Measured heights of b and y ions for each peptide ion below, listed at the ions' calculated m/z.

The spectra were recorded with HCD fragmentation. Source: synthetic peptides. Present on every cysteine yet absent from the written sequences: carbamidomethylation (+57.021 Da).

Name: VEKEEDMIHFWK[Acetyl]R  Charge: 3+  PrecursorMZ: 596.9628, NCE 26
175.119 30 y1
229.118 230 b2
408.219 290 y5^2
530.281 180 y7^2
531.304 170 y3
556.258 170 b9^2
629.792 30 b10^2
652.316 160 y9^2
678.372 310 y4
716.838 539 y10^2
780.885 999 y11^2
815.431 210 y5
845.406 190 y12^2
861.366 30 b7
974.450 90 b8

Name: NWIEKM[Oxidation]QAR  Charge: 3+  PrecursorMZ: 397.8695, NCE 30
175.119 351 y1
246.156 428 y2
261.129 33 y4^2
301.130 176 b2
325.176 626 y5^2
374.215 779 y3
389.697 549 y6^2
446.239 999 y7^2
521.250 758 y4
539.279 66 y8^2
649.345 516 y5
778.388 439 y6
891.472 22 y7

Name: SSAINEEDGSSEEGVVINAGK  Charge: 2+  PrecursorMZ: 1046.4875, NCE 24
147.113 70 y1
175.071 20 b2
204.134 280 y2
246.108 360 b3
275.171 270 y3
359.193 230 b4
389.214 999 y4
473.235 110 b5
502.298 779 y5
601.367 849 y6
602.278 200 b6
700.435 80 y7
731.321 110 b7
757.457 350 y8
810.373 30 y16^2
846.348 240 b8
867.395 180 y17^2
886.499 240 y9
903.369 70 b9
923.937 150 y18^2
959.455 90 y19^2
990.401 110 b10
1015.542 190 y10
1077.433 30 b11
1102.574 350 y11
1189.606 150 y12
1206.476 60 b12
1246.627 390 y13
1335.518 90 b13
1361.654 490 y14
1392.540 40 b14
1490.697 430 y15
1491.608 150 b15
1590.677 170 b16
1619.740 240 y16
1703.761 120 b17
1733.782 360 y17
1817.804 30 b18
1888.841 70 b19

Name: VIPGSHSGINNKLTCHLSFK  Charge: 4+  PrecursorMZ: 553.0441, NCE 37
147.113 839 y1
213.160 589 b2
294.181 360 y2
381.213 569 y3
396.197 80 y6^2
446.721 70 y7^2
454.571 60 y11^3
494.297 330 y4
503.263 130 y8^2
511.273 90 y13^3
585.970 100 y15^3
624.332 110 y10^2
631.356 290 y5
633.988 160 y17^3
666.339 370 y18^3
681.353 140 y11^2
766.406 140 y13^2
791.387 310 y6
809.922 340 y14^2
892.435 999 y7
950.478 190 y17^2
1005.519 629 y8
1133.614 90 y9

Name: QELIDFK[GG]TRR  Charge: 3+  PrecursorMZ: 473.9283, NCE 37
175.119 290 y1
258.108 30 b2
331.220 10 y2
337.706 50 y4^2
411.241 999 y5^2
468.754 689 y6^2
525.296 559 y7^2
581.838 470 y8^2
623.333 30 b9^2
646.359 120 y9^2
821.474 10 y5
936.501 20 y6

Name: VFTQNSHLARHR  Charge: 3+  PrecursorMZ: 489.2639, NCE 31
175.119 70 y1
247.144 70 b2
312.178 10 y2
395.233 10 y6^2
438.749 30 y7^2
495.771 110 y8^2
559.800 160 y9^2
610.324 999 y10^2
683.858 390 y11^2

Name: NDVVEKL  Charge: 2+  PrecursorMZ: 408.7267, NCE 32
132.102 280 y1
230.077 719 b2
260.197 999 y2
329.146 320 b3
389.239 599 y3
488.308 749 y4
587.376 220 y5
702.403 130 y6

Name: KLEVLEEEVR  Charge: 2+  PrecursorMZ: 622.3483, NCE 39
175.119 550 y1
242.186 116 b2
274.187 811 y2
371.229 101 b3
403.230 217 y3
470.297 29 b4
532.273 362 y4
661.315 333 y5
774.399 623 y6
873.468 594 y7
1002.510 999 y8
1115.594 652 y9

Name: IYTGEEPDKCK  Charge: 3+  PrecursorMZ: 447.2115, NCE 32
147.113 100 y1
277.155 110 b2
307.143 280 y2
324.163 140 y5^2
378.202 10 b3
388.684 20 y6^2
435.238 240 y3
481.716 290 y8^2
532.240 549 y9^2
550.265 90 y4
613.772 170 y10^2
647.318 999 y5
776.361 200 y6
905.403 90 y7
962.425 370 y8
1063.472 100 y9